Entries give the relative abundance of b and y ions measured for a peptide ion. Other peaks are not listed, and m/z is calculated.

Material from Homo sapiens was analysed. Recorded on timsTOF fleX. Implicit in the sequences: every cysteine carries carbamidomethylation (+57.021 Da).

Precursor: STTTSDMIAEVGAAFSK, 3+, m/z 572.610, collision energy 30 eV
593.241 100 b6
724.282 18 b7
837.366 86 b8
879.457 77 y9
908.403 49 b9
992.541 40 y10
1037.446 45 b10

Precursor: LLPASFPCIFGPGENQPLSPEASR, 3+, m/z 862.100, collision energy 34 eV
719.850 51 y14++
856.452 12 y8
886.449 11 b8
978.468 75 y18++
984.511 69 y9
999.533 53 b9
1052.002 100 y19++
1095.518 59 y20++
1098.554 74 y10
1146.602 22 b10

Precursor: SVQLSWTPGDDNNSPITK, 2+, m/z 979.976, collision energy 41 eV
701.362 46 b6
802.409 58 b7
888.442 25 y8
956.484 100 b9
1003.469 90 y9
1060.491 96 y10
1157.543 48 y11

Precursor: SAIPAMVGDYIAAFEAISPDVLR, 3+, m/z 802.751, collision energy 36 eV
799.467 56 y7
842.408 46 b9
870.504 54 y8
999.547 100 y9
1005.471 93 b10
1068.046 82 y20++
1118.555 14 b11
1146.615 82 y10
1189.592 49 b12

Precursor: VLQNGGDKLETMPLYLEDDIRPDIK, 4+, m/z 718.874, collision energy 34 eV
684.331 67 b7
793.925 48 y13++
859.445 71 y14++
909.969 70 y15++
925.510 54 b9
971.516 100 y8
974.490 96 y16++
1031.032 38 y17++
1054.553 62 b10
1095.080 59 y18++
1100.558 80 y9
1155.600 61 b11
1201.107 31 b21++
1249.633 32 b22++

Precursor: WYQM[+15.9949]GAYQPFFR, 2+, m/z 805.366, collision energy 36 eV
625.244 40 b4
857.430 66 y6
916.366 81 b7
928.468 52 y7
985.489 100 y8
1044.424 98 b8
1132.524 63 y9

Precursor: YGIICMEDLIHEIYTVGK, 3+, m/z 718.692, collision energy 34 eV
854.408 8 y14++
875.913 11 b14++
910.950 100 y15++
926.436 13 b15++
946.499 9 y8
967.492 13 y16++
982.401 7 b8
996.002 14 y17++
1059.583 12 y9
1095.485 14 b9
1172.667 6 y10